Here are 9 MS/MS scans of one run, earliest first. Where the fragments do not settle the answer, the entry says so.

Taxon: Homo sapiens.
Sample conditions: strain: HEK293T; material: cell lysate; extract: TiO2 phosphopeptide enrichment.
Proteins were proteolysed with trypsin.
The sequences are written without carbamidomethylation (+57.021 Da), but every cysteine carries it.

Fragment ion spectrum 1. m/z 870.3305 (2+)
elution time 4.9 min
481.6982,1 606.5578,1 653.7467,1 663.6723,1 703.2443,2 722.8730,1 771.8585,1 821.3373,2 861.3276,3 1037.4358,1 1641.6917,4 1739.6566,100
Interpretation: KTDY(ph)DTREY(ph)SSSK
Confidence in the match: very weak, 15%
Alternatives: KTDY(ph)DTREYS(ph)SSK - very weak, 10%; KTDY(ph)DTREYSSS(ph)K - very weak, 10%; KTDY(ph)DTREYSS(ph)SK - very weak, 10%
The doubt is over which residue is modified.
Measured neutral mass: 1738.646 Da
Fragment ions for the first candidate:
703.2443 → b5
821.3373 → p-H3PO4²⁺
861.3276 → p-H2O²⁺
1037.4358 → y8
1739.6566 → p

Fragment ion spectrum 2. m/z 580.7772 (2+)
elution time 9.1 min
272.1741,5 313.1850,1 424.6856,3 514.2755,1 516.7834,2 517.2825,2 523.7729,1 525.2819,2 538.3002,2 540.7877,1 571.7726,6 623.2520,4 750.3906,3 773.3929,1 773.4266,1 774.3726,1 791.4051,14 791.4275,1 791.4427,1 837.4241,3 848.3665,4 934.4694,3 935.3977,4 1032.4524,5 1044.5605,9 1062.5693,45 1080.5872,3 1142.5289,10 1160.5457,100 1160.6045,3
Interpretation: KPSPQPSS(ph)PR
Confidence in the match: strong, 90%
Alternatives: KPSPQPS(ph)SPR - very weak, 10%
The doubt is over which residue is modified.
Formula: C46H78N15O18P; Explained intensity: 66%; Cleavages seen: 5 of 9; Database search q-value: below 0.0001; From protein: Cyclin-K (CCNK, O75909); Measured neutral mass: 1159.540 Da
Fragment ions for the first candidate:
272.1741 → y2
313.1850 → b3
424.6856 → y7²⁺
525.2819 → y5-H3PO4
538.3002 → b5
571.7726 → p-H2O²⁺
623.2520 → y5
750.3906 → y7-H3PO4
791.4051 → b8-H3PO4
837.4241 → y8-H3PO4
848.3665 → y7
934.4694 → y9-H3PO4
935.3977 → y8
1032.4524 → y9
1160.5457 → p

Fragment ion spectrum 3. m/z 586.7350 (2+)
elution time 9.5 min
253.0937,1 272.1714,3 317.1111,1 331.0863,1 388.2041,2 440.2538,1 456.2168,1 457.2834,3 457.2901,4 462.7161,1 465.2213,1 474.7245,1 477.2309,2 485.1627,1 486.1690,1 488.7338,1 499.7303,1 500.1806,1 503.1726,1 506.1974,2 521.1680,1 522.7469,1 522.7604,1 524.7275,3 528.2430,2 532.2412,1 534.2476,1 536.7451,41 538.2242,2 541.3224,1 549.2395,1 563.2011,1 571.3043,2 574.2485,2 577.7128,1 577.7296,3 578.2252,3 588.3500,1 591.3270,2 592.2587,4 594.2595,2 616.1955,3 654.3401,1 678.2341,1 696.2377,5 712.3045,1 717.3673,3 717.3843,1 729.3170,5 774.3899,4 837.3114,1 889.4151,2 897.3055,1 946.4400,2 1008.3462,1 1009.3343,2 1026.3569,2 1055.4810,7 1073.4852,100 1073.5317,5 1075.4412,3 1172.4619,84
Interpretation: YS(ph)LHDNSEK
Confidence in the match: weak, 45%
Alternatives: Y(ph)SLHDNSEK - weak, 40%
The doubt is over which residue is modified.
From protein: Condensin-2 complex subunit G2 (NCAPG2, Q86XI2); Measured neutral mass: 1171.455 Da
Fragment ions for the first candidate:
456.2168 → y8-H3PO4²⁺
477.2309 → y4
563.2011 → b4-H2O
574.2485 → y5-H2O
577.7296 → p-H2O²⁺
578.2252 → p-NH3²⁺
592.2587 → y5
678.2341 → b5-H2O
696.2377 → b5
712.3045 → b6-H3PO4
729.3170 → y6
1008.3462 → b8-H2O
1009.3343 → b8-NH3
1026.3569 → b8
1172.4619 → p

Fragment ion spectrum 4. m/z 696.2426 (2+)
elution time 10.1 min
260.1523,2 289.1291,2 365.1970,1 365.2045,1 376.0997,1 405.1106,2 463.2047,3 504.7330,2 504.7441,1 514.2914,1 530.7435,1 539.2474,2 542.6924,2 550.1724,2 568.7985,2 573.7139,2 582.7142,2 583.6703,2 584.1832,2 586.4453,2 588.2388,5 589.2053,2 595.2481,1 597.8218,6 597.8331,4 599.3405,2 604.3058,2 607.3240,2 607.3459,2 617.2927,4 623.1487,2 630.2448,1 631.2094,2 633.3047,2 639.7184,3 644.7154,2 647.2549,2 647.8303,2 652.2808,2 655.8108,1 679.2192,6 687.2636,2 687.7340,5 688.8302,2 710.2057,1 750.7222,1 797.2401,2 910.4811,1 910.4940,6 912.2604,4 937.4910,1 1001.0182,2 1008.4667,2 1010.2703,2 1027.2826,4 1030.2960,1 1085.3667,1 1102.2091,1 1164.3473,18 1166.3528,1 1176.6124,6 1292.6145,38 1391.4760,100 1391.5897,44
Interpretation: NLHDDSCY(ph)CK
Confidence in the match: strong, 90%
Alternatives: none found
Formula: C52H79N16O23PS2; Explained intensity: 42%; Cleavages seen: 6 of 9; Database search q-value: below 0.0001; From protein: Oxysterol-binding protein-related protein 3 (OSBPL3, Q9H4L5); Measured neutral mass: 1390.471 Da
Fragment ions:
365.1970 → b3
550.1724 → y3
595.2481 → b5
647.2549 → p-H3PO4²⁺
687.7340 → p-NH3²⁺
710.2057 → y4
797.2401 → y5
912.2604 → y6
1010.2703 → y7-NH3
1027.2826 → y7
1164.3473 → y8
1391.4760 → p

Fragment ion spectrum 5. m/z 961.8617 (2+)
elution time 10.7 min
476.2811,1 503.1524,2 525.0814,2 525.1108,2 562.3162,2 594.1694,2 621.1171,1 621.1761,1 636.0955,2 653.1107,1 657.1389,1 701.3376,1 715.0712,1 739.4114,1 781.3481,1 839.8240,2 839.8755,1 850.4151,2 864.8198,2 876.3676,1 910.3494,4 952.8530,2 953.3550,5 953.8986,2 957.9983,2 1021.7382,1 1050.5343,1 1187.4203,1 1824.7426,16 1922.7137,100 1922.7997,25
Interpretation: HS(ph)AGS(ph)GAEESNSSSTVQK
Confidence in the match: very weak, 30%
Alternatives: HS(ph)AGSGAEES(ph)NSSSTVQK - very weak, 20%; HSAGS(ph)GAEES(ph)NSSSTVQK - very weak, 15%
The doubt is over which residue is modified.
Measured neutral mass: 1921.709 Da
Fragment ions for the first candidate:
562.3162 → y5
594.1694 → b11²⁺
657.1389 → b6
839.8240 → b17-H3PO4²⁺
850.4151 → y8
952.8530 → p-H2O²⁺
953.3550 → p-NH3²⁺
1922.7137 → p

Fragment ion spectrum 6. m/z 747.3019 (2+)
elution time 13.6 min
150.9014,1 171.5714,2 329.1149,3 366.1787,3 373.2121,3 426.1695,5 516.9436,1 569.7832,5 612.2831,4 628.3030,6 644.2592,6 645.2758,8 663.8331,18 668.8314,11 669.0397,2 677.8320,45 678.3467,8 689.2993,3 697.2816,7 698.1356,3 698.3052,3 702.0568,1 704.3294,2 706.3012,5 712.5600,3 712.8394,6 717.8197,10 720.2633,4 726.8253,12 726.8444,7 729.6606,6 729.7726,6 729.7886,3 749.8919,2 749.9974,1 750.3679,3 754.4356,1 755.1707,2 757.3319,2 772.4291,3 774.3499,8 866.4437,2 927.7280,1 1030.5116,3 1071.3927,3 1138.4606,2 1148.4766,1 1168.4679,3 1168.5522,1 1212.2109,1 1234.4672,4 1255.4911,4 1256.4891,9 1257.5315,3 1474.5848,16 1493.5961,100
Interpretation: THSGVEYSEY(ph)NK
Confidence in the match: strong, 85%
Alternatives: none found
Formula: C61H89N16O26P; Explained intensity: 32%; Cleavages seen: 3 of 11; From protein: Zinc finger protein 1 homolog (ZFP1, Q6P2D0); Measured neutral mass: 1492.589 Da
Fragment ions:
698.3052 → p-H3PO4²⁺
720.2633 → y5
774.3499 → b7
1168.4679 → y9
1255.4911 → y10
1493.5961 → p

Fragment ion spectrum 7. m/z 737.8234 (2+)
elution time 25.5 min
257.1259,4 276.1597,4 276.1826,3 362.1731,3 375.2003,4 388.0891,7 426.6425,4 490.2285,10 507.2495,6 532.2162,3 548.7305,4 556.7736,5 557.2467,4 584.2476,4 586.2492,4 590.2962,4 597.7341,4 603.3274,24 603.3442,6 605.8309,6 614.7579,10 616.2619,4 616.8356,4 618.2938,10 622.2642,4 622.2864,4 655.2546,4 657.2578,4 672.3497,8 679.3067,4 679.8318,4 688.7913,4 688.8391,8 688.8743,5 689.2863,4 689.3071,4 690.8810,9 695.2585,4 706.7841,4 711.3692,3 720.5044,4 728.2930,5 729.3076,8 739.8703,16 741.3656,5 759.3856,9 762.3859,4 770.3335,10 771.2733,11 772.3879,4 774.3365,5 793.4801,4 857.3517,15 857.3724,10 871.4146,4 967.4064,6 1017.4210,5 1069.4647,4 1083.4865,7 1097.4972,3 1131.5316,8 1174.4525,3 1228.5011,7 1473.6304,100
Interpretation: VFDQQSS(ph)PMVTR
Confidence in the match: very strong, 98%
Alternatives: none found
Formula: C59H96N17O23PS; Explained intensity: 31%; Cleavages seen: 6 of 11; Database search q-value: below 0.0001; From protein: Phosphatidylinositol 3,4,5-trisphosphate 5-phosphatase 2 (INPPL1, O15357); Measured neutral mass: 1473.632 Da
Fragment ions:
362.1731 → b3
490.2285 → b4
548.7305 → y9-NH3²⁺
557.2467 → y9²⁺
590.2962 → a5
603.3274 → y5
614.7579 → y10²⁺
618.2938 → b5
672.3497 → y6-H3PO4
688.8391 → p-H3PO4²⁺
729.3076 → p-NH3²⁺
759.3856 → y7-H3PO4
770.3335 → y6
774.3365 → b7-H3PO4
857.3517 → y7
967.4064 → y8-H2O
1228.5011 → y10

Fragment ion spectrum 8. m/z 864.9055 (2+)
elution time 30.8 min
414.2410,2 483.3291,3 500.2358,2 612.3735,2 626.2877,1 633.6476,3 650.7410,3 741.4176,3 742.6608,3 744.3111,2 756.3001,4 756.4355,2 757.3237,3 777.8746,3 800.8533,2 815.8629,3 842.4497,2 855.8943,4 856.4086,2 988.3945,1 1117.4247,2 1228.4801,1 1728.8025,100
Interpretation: KLQLEETMPSPY(ph)GR
Confidence in the match: moderate, 65%
Alternatives: KLQLEETMPS(ph)PYGR - very weak, 35%
The doubt is over which residue is modified.
From protein: DNA topoisomerase 2-beta (TOP2B, Q02880); Measured neutral mass: 1727.796 Da
Fragment ions for the first candidate:
483.3291 → b4
612.3735 → b5
741.4176 → b6
744.3111 → y12²⁺
756.3001 → y6
800.8533 → y13²⁺
842.4497 → b7
855.8943 → p-H2O²⁺
856.4086 → p-NH3²⁺
988.3945 → y8
1117.4247 → y9
1228.4801 → y10-H2O
1728.8025 → p

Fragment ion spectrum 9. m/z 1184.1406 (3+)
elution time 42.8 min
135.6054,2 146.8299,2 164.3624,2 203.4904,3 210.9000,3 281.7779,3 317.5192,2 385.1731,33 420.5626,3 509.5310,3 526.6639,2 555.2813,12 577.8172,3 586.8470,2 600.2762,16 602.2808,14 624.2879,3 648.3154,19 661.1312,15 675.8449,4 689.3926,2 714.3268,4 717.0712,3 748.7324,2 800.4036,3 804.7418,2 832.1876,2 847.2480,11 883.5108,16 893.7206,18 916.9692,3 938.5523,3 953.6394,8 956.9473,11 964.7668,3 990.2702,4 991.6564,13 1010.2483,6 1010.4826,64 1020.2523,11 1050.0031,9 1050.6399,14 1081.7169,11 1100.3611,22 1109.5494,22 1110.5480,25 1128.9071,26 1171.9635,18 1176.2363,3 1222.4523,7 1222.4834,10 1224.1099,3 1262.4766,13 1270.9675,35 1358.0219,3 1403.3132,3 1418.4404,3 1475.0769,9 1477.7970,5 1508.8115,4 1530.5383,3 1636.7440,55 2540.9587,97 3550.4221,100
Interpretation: TDPASLETGQDS(ph)EDDSGEPEDWVPDPVDADPGK
Confidence in the match: very weak, 20%
Alternatives: TDPASLETGQDSEDDS(ph)GEPEDWVPDPVDADPGK - very weak, 20%; TDPASLET(ph)GQDSEDDSGEPEDWVPDPVDADPGK - very weak, 15%
The doubt is over which residue is modified.
Measured neutral mass: 3549.400 Da
Fragment ions for the first candidate:
385.1731 → b4
555.2813 → y11²⁺
602.2808 → y6
648.3154 → y12²⁺
714.3268 → b7
1010.4826 → y10
1109.5494 → y11
1110.5480 → y11 iso1
1475.0769 → y27-NH3²⁺
1636.7440 → y15
2540.9587 → b23
3550.4221 → p